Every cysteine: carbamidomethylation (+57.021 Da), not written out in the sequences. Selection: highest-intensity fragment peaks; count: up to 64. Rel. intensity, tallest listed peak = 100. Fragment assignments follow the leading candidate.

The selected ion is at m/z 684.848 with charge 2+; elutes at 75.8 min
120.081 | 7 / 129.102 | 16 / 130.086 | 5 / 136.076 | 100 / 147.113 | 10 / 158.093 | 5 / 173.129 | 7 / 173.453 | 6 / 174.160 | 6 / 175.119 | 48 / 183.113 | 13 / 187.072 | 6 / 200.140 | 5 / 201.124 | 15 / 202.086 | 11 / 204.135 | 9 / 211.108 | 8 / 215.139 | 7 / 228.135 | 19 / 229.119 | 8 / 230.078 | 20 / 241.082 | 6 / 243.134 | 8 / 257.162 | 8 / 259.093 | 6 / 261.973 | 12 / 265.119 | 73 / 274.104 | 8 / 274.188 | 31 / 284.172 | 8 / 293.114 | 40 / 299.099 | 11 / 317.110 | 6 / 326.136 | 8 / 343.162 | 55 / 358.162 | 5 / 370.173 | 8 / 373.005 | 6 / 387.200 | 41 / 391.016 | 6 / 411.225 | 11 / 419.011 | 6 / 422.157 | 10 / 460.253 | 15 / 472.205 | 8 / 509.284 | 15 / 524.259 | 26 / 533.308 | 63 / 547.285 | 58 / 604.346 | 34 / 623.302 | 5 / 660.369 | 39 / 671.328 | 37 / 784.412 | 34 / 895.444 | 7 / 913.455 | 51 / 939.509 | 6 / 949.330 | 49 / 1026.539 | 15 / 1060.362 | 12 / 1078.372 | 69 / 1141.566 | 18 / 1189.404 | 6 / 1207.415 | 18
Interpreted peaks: 175.12 -> y1 +R; 387.20 -> y3 +PD; 524.26 -> y4 +H; 671.33 -> y5 +F; 784.41 -> y6 +I; 913.46 -> y7 +E; 1026.54 -> y8 +I; 1141.57 -> y9 +D; 228.14 -> b2 +LN; 343.16 -> b3 +D; 158.09 -> y1-NH3; 370.17 -> y3-NH3; 895.44 -> y7-H2O; 211.11 -> b2-NH3; 326.14 -> b3-NH3; 200.14 -> a2; 358.16 -> int(DIE); 472.21 -> int(NDIE); 120.08 -> F immonium
Matches:
  LNDIEIFHPDR - near certain, 99%
PTMs: none
Molecular formula: C61H93N17O19
Theoretical neutral mass: 1367.6834 Da
Backbone bonds with an ion: 8 of 10
Protein: Signal recognition particle protein (ffh, D5RDD1)
Position in protein: 278-288
Precursor neutral mass: 1367.681 Da
Order not fixed by the main ion series: L1-N2, P9-D10

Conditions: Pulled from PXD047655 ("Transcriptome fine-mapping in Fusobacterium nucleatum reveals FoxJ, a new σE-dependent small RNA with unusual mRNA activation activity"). The sample was taken from Fusobacterium nucleatum subsp. nucleatum ATCC 23726. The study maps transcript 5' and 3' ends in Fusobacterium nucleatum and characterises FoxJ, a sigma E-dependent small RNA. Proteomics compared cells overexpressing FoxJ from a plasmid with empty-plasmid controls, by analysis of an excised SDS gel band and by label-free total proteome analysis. Sample conditions: strain: ATCC 23726; material: cells; genome: NZ_CP028109.1. Peptides were produced with trypsin as the protease. Instrument: Orbitrap Fusion; fragmentation: HCD.